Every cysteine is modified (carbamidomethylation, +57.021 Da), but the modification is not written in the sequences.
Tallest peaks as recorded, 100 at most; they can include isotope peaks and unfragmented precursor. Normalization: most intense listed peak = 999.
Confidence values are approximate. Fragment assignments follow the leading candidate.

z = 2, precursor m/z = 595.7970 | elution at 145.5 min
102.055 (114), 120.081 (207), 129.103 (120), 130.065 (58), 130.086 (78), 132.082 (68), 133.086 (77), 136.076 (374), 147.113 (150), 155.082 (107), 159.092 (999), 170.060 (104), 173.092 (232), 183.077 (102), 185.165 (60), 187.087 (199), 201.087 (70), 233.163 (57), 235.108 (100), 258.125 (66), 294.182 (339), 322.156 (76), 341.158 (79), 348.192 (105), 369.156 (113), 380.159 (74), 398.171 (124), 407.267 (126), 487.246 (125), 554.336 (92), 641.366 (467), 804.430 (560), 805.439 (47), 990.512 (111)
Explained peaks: 147.11 -> y1, 294.18 -> y2, 407.27 -> y3, 554.34 -> y4, 641.37 -> y5, 804.43 -> y6, 990.51 -> y7, 201.09 -> b2, 129.10 -> y1-H2O, 130.09 -> y1-NH3, 487.25 -> y7-NH3^2+, 183.08 -> b2-H2O, 369.16 -> b3-H2O, 102.06 -> a1, 173.09 -> a2, 235.11 -> internal-SF, 258.13 -> internal-AW, 348.19 -> internal-SFL, 380.16 -> internal-YSF-H2O, 398.17 -> internal-YSF, 120.08 -> immonium F, 136.08 -> immonium Y, 159.09 -> immonium W, 805.44 -> y6 M+1
Call: EAWYSFLFK (99%)
Modifications: none; Monoisotopic mass: 1189.5808 Da; Precursor error: -1.1 ppm; Share of listed intensity explained: 85%; Bonds covered: 7 of 8; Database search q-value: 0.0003; Protein match: Protein SCO1, mitochondrial (SCO1, P23833); Residues: 287-295; Species: Saccharomyces cerevisiae; Observed mass: 1189.579 Da; Order not shown by the fragments: E1-A2

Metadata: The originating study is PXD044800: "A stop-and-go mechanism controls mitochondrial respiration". Derived from Saccharomyces cerevisiae. Conditions of this sample: material: mitochondria. The digesting enzyme was trypsin. Instrument: Orbitrap Exploris 480.